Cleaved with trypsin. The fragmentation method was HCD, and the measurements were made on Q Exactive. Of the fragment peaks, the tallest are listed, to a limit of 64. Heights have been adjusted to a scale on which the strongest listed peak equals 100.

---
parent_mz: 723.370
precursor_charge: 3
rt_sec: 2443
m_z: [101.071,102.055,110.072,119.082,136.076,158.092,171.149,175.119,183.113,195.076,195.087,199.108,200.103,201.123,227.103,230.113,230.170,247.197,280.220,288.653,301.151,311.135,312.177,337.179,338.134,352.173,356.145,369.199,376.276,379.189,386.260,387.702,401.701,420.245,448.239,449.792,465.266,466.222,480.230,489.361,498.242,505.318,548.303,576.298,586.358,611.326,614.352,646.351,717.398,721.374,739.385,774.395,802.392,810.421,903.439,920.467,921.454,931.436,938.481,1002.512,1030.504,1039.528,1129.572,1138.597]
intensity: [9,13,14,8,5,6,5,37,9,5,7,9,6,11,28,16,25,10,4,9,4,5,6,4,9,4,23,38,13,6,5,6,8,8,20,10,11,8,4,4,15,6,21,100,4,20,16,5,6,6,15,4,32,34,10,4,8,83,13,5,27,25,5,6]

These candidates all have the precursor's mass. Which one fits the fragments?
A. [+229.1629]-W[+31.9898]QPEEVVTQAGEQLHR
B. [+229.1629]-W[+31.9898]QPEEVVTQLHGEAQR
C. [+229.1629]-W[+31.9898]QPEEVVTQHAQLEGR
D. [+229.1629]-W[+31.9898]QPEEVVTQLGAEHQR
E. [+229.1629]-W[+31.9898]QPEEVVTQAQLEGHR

Choice E, [+229.1629]-W[+31.9898]QPEEVVTQAQLEGHR. The b and y ion matches total 13 for A, 11 for B, 12 for C, 11 for D and 16 for E.

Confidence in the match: very likely, 90%
Peak labels:
101.071: Imm-Q
102.055: Imm-E
110.072: Imm-H
158.092: y(1)-NH3
175.119: y(1)
183.113: int(VT-H2O)
195.087: int(GH)
199.108: int(PE-CO)
200.103: int(QA)
201.123: int(VT)
227.103: int(PE)
230.113: int(TQ)
230.170: cleaved tag
301.151: int(TQA)
312.177: y(2)
338.134: int(PEE-H2O)
352.173: y(3)-NH3
356.145: int(PEE)
369.199: y(3)
420.245: a(1)
448.239: b(1)
480.230: y(4)-H2O
498.242: y(4)
548.303: a(2)
576.298: b(2)
611.326: y(5)
721.374: y(6)-H2O
739.385: y(6)
774.395: a(4)
802.392: b(4)
810.421: y(7)
903.439: a(5)
920.467: y(8)-H2O
921.454: y(8)-NH3
931.436: b(5)
938.481: y(8)
1002.512: a(6)
1030.504: b(6)
1039.528: y(9)
1129.572: b(7)
1138.597: y(10)